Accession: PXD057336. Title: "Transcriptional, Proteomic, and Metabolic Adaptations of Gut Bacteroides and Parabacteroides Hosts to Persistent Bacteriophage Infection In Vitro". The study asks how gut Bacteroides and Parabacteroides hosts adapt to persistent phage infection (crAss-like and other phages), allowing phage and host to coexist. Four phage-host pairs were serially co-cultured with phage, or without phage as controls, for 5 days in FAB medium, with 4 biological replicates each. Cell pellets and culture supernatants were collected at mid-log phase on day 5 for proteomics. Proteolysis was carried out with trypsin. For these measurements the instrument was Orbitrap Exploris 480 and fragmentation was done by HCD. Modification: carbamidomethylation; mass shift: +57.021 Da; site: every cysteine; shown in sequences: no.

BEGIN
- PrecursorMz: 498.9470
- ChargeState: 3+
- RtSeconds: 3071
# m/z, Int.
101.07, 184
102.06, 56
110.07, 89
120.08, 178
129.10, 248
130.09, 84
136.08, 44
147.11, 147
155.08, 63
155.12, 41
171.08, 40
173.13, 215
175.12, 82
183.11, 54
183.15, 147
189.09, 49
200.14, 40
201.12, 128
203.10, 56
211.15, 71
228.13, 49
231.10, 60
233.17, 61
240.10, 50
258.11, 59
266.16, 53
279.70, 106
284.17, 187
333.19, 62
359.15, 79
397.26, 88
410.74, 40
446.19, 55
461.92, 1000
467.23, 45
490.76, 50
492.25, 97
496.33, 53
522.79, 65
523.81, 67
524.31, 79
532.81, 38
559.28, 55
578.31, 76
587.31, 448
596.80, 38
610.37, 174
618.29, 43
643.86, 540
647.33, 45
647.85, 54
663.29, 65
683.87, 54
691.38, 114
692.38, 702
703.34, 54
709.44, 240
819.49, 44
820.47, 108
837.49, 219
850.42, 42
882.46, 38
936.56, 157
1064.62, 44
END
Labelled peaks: y1 (147.11), y2 (284.17), y3 (397.26), y4 (496.33), y5 (610.37), y6 (709.44), y7 (837.49), y8 (936.56), y9 (1064.62), y9 2+ (532.81), y12 2+ (691.38), b2 (201.12), b5 (559.28), y1-H2O (129.10), y1-NH3 (130.09), y2-H2O (266.16), y7-NH3 (820.47), y7-NH3 2+ (410.74), b2-H2O (183.11), a2 (173.13), int TEQ (359.15), int STEQ (446.19), imm Q (101.07), imm E (102.06), imm H (110.07)
Rank 1: LSTEQVQVNVIHK
Chance of being right: 0.99
Calculated mass: 1493.8202 Da; Mass error: -0.7 ppm; Bond coverage: 11 of 12; Observed mass: 1493.819 Da; Order taken from the database: T3-E4